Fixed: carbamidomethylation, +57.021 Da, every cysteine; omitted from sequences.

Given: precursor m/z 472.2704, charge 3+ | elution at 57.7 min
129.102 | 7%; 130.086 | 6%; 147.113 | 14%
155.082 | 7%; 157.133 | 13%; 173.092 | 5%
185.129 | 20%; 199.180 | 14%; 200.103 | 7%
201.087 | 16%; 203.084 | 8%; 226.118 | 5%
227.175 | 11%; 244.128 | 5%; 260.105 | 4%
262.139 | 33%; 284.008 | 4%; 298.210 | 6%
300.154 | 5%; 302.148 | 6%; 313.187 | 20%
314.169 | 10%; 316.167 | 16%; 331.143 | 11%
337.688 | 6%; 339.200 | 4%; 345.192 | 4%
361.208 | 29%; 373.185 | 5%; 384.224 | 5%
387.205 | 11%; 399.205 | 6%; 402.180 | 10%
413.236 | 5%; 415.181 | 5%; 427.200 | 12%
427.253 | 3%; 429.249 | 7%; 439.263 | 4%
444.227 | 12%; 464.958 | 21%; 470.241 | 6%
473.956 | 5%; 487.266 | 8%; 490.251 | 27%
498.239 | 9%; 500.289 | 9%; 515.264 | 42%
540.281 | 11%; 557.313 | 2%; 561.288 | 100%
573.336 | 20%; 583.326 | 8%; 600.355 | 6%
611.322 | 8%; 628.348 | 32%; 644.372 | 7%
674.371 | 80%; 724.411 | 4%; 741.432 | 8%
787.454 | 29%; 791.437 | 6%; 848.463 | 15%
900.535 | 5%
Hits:
1) LAQMAILLAEVDK (confidence 99%)
Modifications: none
Formula: C63H111N15O19S
Calculated monoisotopic mass: 1413.7901 Da
Precursor error: -0.5 ppm
Bond coverage: 11 of 12
Protein match: Protein angel homolog 1 (ANGEL1, Q9UNK9)
Position in protein: 404-416
Protein's organism: Homo sapiens
Residues whose order the peaks leave open: L1-A2
Peak assignments:
129.102 | 7% [y1-H2O+]; 130.086 | 6% [y1-NH3+]; 147.113 | 14% [y1+]
155.082 | 7% [?]; 157.133 | 13% [a2+]; 173.092 | 5% [int. AE-CO]
185.129 | 20% [b2+]; 199.180 | 14% [int. IL-CO]; 200.103 | 7% [int. AQ]
201.087 | 16% [int. AE]; 203.084 | 8% [int. MA]; 226.118 | 5% [?]
227.175 | 11% [int. IL]; 244.128 | 5% [y2-H2O+]; 260.105 | 4% [int. QM]
262.139 | 33% [y2+]; 284.008 | 4% [?]; 298.210 | 6% [int. AIL]
300.154 | 5% [int. AEV]; 302.148 | 6% [?]; 313.187 | 20% [b3+]
314.169 | 10% [int. LAE]; 316.167 | 16% [int. MAI]; 331.143 | 11% [int. AQM]
337.688 | 6% [y6++]; 339.200 | 4% [?]; 345.192 | 4% [?]
361.208 | 29% [y3+]; 373.185 | 5% [?]; 384.224 | 5% [?]
387.205 | 11% [?]; 399.205 | 6% [?]; 402.180 | 10% [int. AQMA]
413.236 | 5% [int. LAEV]; 415.181 | 5% [int. AEVD]; 427.200 | 12% [b4-NH3+]
427.253 | 3% [int. LLAE]; 429.249 | 7% [?]; 439.263 | 4% [?]
444.227 | 12% [b4+]; 464.958 | 21% [?]; 470.241 | 6% [?]
473.956 | 5% [?]; 487.266 | 8% [a5+]; 490.251 | 27% [y4+]
498.239 | 9% [b5-NH3+]; 500.289 | 9% [?]; 515.264 | 42% [b5+]
540.281 | 11% [?]; 557.313 | 2% [?]; 561.288 | 100% [y5+]
573.336 | 20% [?]; 583.326 | 8% [?]; 600.355 | 6% [a6+]
611.322 | 8% [b6-NH3+]; 628.348 | 32% [b6+]; 644.372 | 7% [?]
674.371 | 80% [y6+]; 724.411 | 4% [b7-NH3+]; 741.432 | 8% [b7+]
787.454 | 29% [y7+]; 791.437 | 6% [?]; 848.463 | 15% [?]
900.535 | 5% [y8+]

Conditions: This one is from Homo sapiens. The proteins were cleaved with trypsin. MS/MS fragmentation: HCD.